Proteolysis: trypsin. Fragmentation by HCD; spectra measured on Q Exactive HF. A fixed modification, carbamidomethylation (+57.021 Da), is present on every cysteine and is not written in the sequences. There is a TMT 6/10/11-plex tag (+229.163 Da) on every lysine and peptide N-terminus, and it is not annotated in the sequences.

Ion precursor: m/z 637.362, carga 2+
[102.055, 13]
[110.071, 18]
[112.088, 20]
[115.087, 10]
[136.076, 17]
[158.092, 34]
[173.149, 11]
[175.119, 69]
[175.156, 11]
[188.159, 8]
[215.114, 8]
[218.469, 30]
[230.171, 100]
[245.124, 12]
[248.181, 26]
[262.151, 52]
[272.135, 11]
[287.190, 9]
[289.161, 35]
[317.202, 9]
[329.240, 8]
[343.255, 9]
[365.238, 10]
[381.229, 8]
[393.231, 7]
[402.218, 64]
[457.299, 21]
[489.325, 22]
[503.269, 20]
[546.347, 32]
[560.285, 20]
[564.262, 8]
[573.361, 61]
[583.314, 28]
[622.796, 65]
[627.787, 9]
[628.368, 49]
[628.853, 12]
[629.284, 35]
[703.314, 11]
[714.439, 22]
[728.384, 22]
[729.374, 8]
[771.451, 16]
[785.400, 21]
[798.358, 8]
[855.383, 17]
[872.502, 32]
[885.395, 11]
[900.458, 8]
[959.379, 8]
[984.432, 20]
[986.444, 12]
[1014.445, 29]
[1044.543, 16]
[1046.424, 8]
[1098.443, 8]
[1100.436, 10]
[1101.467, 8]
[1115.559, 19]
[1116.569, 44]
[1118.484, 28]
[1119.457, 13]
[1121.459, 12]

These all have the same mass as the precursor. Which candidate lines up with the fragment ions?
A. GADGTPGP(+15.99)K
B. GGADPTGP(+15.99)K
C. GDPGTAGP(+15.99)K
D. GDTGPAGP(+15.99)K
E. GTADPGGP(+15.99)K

D (GDTGPAGP(+15.99)K).

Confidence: 90%
What each peak is:
* 230.171 = cleaved tag
* 402.218 = b(2)
* 628.368 = precursor-H2O 2+
* 546.347 = y(3)
* 872.502 = y(7)
* 728.384 = b(6)
* 489.325 = y(2)
* 714.439 = y(5)
* 785.400 = b(7)
* 503.269 = b(3)
* 560.285 = b(4)
* 771.451 = y(6)
* 628.853 = precursor-NH3 2+
* 287.190 = b(1)